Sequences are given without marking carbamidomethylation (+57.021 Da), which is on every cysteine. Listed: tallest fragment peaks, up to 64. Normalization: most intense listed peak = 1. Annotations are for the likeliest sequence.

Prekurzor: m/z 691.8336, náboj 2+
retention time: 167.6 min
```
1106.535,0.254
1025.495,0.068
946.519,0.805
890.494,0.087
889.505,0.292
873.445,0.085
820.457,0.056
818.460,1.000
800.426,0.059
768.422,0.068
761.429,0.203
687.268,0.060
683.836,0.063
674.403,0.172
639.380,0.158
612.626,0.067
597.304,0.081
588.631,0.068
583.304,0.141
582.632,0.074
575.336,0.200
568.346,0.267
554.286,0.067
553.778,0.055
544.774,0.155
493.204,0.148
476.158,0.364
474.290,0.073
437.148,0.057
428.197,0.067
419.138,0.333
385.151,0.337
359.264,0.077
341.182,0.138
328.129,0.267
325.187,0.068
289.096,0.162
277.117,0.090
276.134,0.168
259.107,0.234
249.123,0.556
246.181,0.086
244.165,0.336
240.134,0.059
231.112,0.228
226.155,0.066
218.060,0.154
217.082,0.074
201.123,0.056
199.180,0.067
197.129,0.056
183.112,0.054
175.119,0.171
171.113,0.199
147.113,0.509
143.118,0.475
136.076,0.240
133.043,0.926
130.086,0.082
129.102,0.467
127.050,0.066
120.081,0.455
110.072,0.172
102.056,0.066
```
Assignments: 818.460 y8+; 133.043 C(cam) immonium; 946.519 y10+; 249.123 a2+; 147.113 y1+; 129.102 y1-H2O+; 120.081 F immonium; 476.158 b4-H2O+; 419.138 b3-H2O+; 889.505 y9+; 1106.535 y11+; 259.107 b2-H2O+; 761.429 y7+; 575.336 y5+; 674.403 y6+; 289.096 CGA internal; 544.774 y11-H2O++; 218.060 CG internal; 277.117 b2+; 246.181 y2+; 130.086 y1-NH3+; 359.264 y3+; 217.082 TD internal; 474.290 y4+; 102.056 a1+; 437.148 b3+; 201.123 VT internal; 553.778 y11++; 183.112 VT-H2O internal
Proposed peptide: EFCGAGSVTDLVK
Conf.: high
Lower-ranked matches: -
Elemental formula: C59H95N15O21S
Mass error: -1.5 ppm
Share of listed intensity explained: 63%
Source protein: Misshapen-like kinase 1 (MINK1, Q8N4C8)
Position in protein: 106-118
Precursor neutral mass: 1381.653 Da
Residues the ladder does not order: E1-F2

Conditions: Species of origin: Homo sapiens. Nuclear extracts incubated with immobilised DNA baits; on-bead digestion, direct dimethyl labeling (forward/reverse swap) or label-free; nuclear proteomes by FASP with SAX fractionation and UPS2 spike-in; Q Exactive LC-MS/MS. Sample details: material: peripheral blood mononuclear cell nuclear extract; treatment: none (nuclear proteome); extract: nuclear extract, FASP digest; method: label-free, SAX fractionation; fraction: SAX pH 8. MS2 fragmentation method: HCD.